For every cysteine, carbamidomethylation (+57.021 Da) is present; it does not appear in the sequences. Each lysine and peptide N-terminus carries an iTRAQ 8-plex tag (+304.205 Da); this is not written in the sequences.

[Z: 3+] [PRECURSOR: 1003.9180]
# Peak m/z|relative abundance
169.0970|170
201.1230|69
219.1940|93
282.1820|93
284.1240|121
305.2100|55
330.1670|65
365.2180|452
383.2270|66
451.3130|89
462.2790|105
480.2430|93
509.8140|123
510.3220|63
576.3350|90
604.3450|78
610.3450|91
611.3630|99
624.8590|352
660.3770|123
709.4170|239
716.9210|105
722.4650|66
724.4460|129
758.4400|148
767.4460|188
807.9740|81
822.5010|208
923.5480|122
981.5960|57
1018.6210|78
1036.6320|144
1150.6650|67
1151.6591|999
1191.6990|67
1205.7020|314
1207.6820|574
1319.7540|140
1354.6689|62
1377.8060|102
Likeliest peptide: no confident match
Observed mass: 3008.732 Da

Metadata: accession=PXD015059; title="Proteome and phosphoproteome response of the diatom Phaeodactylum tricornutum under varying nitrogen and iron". Sampled organism(s): Phaeodactylum tricornutum. Recorded for this sample: material: cells. The protein sample was treated with trypsin for digestion. Recorded on LTQ Orbitrap Velos.